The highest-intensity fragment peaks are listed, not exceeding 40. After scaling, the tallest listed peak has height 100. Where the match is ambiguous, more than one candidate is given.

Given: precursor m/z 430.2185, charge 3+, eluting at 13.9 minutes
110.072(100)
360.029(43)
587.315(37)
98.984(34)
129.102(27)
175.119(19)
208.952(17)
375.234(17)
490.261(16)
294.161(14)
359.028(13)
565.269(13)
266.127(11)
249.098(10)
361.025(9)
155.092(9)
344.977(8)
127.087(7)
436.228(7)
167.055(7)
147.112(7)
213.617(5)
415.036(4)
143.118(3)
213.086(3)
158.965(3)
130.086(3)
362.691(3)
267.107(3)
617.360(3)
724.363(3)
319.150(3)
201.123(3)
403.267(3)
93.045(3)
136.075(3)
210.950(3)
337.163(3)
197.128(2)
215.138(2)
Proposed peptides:
#1 HQAVEHPDVTR | very high
Molecular formula: C54H85N19O18
Precursor mass error: +1.3 ppm
Bond coverage: 8 of 10
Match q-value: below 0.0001
Organism: Dreissena polymorpha
Assigned peaks: 110.072 is H immonium | 175.119 is y1 | 201.123 is int VT | 213.086 is int PD | 249.098 is b2-NH3 | 266.127 is b2 | 267.107 is int EH | 294.161 is y5++ | 319.150 is b3-H2O | 337.163 is b3 | 362.691 is y6++ | 375.234 is y3 | 436.228 is b4 | 490.261 is y4 | 565.269 is b5 | 587.315 is y5 | 724.363 is y6

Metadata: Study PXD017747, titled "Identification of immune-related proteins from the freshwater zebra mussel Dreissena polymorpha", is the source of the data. Sample: Dreissena polymorpha. enzyme=trypsin. Tandem mass spectra were obtained on Q Exactive HF.